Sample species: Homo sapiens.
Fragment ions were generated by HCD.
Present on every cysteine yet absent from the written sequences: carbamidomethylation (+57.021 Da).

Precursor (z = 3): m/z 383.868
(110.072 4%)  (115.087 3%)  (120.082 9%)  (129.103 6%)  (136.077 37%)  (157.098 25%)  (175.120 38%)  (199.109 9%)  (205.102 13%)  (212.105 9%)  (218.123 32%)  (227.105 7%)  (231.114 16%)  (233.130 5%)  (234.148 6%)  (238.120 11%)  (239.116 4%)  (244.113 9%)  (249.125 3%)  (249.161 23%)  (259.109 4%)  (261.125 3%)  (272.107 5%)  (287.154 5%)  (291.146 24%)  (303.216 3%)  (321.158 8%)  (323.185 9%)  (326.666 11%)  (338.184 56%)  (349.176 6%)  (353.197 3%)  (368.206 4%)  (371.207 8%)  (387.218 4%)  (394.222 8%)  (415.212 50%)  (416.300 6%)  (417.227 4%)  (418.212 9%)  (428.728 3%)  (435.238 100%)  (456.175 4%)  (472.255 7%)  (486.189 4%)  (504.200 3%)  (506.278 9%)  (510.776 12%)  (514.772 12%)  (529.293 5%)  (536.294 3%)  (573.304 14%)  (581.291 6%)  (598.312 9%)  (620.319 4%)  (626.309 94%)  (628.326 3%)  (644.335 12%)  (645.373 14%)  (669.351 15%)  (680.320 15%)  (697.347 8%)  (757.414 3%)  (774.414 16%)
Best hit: EFRPNAPYR
Est. probability: 99%
PTMs: none | Calculated monoisotopic mass: 1148.5727 Da | Matched intensity: 58% | Cleavages seen: 6 of 8 | From protein: 4-aminobutyrate aminotransferase, mitochondrial (ABAT, P80404) | Residues: 369-377 | Taxon: Homo sapiens | Residues whose order the peaks leave open: F2-P4
Fragment ions: immonium F at 120.082; immonium Y at 136.077; y1 at 175.120; int. PN at 212.105; y3²⁺ at 218.123; int. PY-CO at 233.130; a2 at 249.125; b2-H2O at 259.109; int. PY at 261.125; y2-NH3 at 321.158; y2 at 338.184; b6-H2O²⁺ at 349.176; int. RPN at 368.206; b3-H2O at 415.212; y3-H2O at 417.227; y3-NH3 at 418.212; y7-NH3²⁺ at 428.728; y3 at 435.238; y4 at 506.278; y8²⁺ at 510.776; y5 at 620.319; b5-H2O at 626.309; b6-H2O at 697.347